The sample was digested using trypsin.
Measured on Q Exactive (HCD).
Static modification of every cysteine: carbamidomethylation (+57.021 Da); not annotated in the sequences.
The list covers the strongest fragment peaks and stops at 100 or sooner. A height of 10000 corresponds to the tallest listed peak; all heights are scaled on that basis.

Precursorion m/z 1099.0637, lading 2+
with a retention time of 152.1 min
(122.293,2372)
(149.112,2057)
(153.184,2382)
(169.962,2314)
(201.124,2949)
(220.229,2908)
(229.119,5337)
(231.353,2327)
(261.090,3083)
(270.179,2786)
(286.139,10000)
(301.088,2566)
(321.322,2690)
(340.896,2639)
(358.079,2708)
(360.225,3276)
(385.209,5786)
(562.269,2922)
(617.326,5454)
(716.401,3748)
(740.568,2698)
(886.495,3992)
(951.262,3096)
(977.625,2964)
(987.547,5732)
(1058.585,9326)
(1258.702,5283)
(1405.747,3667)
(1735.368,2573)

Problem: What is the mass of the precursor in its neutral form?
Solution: Neutral mass = 2 × (m/z − 1.00728) = 2196.113 Da.

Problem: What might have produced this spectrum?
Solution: {"DLGVMEFFSIATGIVAADAAAK": 0.99}

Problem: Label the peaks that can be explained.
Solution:
* 360.23 = y4
* 617.33 = y7
* 716.40 = y8
* 886.50 = y10
* 987.55 = y11
* 1058.59 = y12
* 1258.70 = y14
* 229.12 = b2
* 286.14 = b3
* 385.21 = b4
* 201.12 = a2
* 261.09 = int. ME

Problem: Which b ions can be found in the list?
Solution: b2, b3 and b4.